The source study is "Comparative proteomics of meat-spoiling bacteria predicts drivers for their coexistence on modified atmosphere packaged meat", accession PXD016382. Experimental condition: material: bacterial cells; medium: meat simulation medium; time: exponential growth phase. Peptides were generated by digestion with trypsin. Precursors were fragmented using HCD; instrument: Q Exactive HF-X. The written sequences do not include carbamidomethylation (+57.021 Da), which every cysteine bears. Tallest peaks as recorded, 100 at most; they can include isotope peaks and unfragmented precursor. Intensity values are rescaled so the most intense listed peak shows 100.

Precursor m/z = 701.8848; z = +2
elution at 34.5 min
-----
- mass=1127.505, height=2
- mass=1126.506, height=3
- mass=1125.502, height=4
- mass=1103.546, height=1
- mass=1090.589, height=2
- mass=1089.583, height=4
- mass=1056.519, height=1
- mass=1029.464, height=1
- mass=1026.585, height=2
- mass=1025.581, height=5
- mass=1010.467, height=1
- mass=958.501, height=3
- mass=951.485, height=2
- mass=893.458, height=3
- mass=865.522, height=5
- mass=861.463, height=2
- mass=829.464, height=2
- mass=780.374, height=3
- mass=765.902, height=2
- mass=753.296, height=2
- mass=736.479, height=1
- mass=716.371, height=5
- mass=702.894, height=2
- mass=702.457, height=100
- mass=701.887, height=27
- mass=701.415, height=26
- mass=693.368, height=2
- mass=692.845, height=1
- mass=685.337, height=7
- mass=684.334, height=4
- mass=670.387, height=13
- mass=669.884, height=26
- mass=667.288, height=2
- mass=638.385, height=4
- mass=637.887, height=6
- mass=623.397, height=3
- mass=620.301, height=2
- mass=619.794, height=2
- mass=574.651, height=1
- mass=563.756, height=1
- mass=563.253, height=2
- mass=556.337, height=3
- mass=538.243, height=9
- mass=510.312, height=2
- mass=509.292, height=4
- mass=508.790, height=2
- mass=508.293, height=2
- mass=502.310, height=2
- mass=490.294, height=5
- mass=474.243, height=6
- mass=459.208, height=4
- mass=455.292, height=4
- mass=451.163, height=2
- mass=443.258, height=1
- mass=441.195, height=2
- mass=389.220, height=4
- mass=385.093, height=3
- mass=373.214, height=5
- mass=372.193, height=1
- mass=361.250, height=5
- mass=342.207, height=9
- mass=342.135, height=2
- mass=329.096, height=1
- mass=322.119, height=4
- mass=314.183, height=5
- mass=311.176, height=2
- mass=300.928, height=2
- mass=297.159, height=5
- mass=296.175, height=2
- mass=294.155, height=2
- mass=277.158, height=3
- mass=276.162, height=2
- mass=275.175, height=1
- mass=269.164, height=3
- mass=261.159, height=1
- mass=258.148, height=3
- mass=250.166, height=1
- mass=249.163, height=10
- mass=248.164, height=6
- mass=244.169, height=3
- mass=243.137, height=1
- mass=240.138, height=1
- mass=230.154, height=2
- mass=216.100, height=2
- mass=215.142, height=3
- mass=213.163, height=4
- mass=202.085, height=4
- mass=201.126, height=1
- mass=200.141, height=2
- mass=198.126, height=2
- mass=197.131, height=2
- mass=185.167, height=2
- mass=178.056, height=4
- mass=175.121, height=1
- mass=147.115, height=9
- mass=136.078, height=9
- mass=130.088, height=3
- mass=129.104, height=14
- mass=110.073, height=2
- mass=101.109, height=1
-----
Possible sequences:
* KANPVILEPM(+15.99)M(+15.99)K | very high
Intensity explained: 34%; Cleavages seen: 9 of 11; Neutral mass: 1401.755 Da
Peaks accounted for: 101.11 -> a1; 129.10 -> y1-H2O; 130.09 -> y1-NH3; 147.12 -> y1; 200.14 -> b2; 230.15 -> y2-CH4SO; 294.16 -> y2; 296.18 -> b3-H2O; 297.16 -> b3-NH3; 314.18 -> b3; 441.20 -> y3; 474.24 -> y4-CH4SO; 510.31 -> b5; 538.24 -> y4; 623.40 -> b6; 667.29 -> y5; 669.88 -> p-CH4SO(2+); 670.39 -> p-CH4SO(2+)+i; 693.37 -> p-NH3(2+); 701.89 -> p(2+); 716.37 -> y6-CH4SO; 736.48 -> b7; 780.37 -> y6; 829.46 -> y7-CH4SO; 865.52 -> b8; 893.46 -> y7; 1025.58 -> y9-CH4SO; 1026.59 -> y9-CH4SO+i; 1089.58 -> y9; 1090.59 -> y9+i
Probably mixed in: YLDDCSKFPEK [z=2] - 277.16 -> b2; 373.21 -> y3; 1010.47 -> y8; 1125.50 -> y9; 1126.51 -> b9